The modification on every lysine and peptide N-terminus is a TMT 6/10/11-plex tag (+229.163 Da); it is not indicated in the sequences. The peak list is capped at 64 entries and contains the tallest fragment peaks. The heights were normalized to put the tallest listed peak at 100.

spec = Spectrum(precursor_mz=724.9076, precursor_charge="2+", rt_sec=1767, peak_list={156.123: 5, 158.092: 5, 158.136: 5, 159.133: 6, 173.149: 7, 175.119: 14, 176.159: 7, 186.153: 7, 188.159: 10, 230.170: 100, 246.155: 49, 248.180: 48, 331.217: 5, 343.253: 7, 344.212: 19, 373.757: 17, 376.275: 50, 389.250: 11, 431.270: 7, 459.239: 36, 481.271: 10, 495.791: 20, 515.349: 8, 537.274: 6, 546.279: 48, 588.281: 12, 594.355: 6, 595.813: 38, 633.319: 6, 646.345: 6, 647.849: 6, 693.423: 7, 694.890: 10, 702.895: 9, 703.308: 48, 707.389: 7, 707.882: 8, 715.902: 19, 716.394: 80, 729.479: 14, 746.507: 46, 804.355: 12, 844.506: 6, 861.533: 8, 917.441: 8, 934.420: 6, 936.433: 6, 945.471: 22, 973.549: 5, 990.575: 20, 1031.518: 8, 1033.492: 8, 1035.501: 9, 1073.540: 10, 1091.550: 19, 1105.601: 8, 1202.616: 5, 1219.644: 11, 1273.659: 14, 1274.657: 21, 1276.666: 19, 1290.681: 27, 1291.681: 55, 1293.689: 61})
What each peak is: 376.275 [y1 +K]; 746.507 [y4 +TLR]; 373.757 [y4++]; 861.533 [y5 +D]; 431.270 [y5++]; 990.575 [y6 +E]; 495.791 [y6++]; 1105.601 [y7 +D]; 344.212 [b1 +N]; 459.239 [b2 +D]; 588.281 [b3 +E]; 703.308 [b4 +D]; 804.355 [b5 +T]; 917.441 [b6 +L]; 1073.540 [b7 +R]; 537.274 [b7++]; 515.349 [y2-NH3]; 729.479 [y4-NH3]; 844.506 [y5-NH3]; 973.549 [y6-NH3]; 715.902 [parent-H2O++]; 716.394 [parent-NH3++]; 230.170 [whole tag]
Top hit: NDEDTLRK
Confidence: 99%
Mods: only the fixed ones; Formula: C55[13C]8H107N15[15N]2O21; Theoretical neutral mass: 1447.8037 Da; Precursor error: -2.1 ppm; Backbone bonds with an ion: 7 of 7; Order not shown by the fragments: none

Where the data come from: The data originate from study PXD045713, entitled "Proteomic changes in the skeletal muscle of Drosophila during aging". The sample is from Drosophila melanogaster. Sample conditions: run type: fraction series; strain: w1118; material: thorax (skeletal muscle), male; mixed conditions: age 1 week and 8 weeks; fraction: 1. Digest: trypsin. The instrument in this experiment was Orbitrap Fusion; ions were fragmented by HCD.